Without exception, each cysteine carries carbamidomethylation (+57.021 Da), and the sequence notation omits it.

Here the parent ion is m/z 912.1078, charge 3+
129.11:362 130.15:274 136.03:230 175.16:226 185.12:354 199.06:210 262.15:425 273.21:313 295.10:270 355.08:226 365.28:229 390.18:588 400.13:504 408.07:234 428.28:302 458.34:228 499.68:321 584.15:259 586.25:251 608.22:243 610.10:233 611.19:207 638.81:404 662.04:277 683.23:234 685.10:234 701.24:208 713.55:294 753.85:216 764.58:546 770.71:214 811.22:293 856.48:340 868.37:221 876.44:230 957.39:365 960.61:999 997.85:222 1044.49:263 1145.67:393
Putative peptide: FNQIPSQPPTSASSFTSTNNNNPQR (good)
Modified residues: none
Chemical formula: C115H176N36O42
Theoretical neutral mass: 2733.2743 Da
Intensity explained: 33%
Protein: Transcriptional regulatory protein UME6 (UME6, P39001)
Residues: 418-442
Observed mass: 2733.302 Da
Residues whose order the peaks leave open: F1-N2, I4-Q7, P8-F15, P23-Q24
Identified fragments: {"y18++": 960.61, "b3": 390.18, "y3": 400.13, "b2": 262.15, "y10": 1145.67, "y8": 957.39, "y7": 856.48, "y9": 1044.49, "y1": 175.16}

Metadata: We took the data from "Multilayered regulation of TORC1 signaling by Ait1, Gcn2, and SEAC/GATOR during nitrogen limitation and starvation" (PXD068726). Derived from Saccharomyces cerevisiae. The protease used was trypsin. Mass spectrometer used: Orbitrap Fusion Lumos. Fragment m/z values are accurate only to about 0.5.